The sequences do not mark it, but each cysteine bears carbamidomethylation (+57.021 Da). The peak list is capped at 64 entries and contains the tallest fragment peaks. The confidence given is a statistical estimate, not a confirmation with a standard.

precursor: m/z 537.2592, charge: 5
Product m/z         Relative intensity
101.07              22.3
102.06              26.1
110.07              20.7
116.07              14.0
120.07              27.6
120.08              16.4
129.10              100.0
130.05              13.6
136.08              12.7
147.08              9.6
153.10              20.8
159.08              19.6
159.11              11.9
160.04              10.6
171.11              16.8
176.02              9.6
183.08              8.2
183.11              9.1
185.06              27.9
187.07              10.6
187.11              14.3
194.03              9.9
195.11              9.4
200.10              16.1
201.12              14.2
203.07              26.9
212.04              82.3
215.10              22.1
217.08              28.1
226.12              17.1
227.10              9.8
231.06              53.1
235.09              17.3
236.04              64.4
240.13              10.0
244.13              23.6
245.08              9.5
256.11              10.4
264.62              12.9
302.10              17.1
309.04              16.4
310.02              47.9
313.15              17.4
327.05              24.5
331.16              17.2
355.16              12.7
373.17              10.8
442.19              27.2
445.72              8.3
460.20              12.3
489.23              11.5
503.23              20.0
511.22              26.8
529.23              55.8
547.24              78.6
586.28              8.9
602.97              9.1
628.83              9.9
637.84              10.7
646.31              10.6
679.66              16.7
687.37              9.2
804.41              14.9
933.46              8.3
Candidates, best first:
- KDESSVDDAQANRPHVLDNKEVDT (confidence 0.90)
Monoisotopic mass: 2681.2529 Da | Precursor mass error: +2.5 ppm
Fragment assignments: y1 120.07, y2 235.09, y8 933.46, y14 2+ 804.41, y16 3+ 602.97, y18 3+ 679.66, b2 244.13, b3 373.17, b4 460.20, b5 547.24, b6 646.31, y1-H2O 102.06, y2-H2O 217.08, b2-H2O 226.12, b2-NH3 227.10, b3-H2O 355.16, b4-H2O 442.19, b5-H2O 529.23, DDA internal 302.10, Q immonium 101.07, H immonium 110.07

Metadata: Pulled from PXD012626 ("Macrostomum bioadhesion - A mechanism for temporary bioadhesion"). The sample is from Macrostomum lignano. Conditions of this sample: strain: DV1; material: tail tissue; extract: deglycosylated. Protease: Lys-N. MS2 spectra: HCD, acquired on Q Exactive.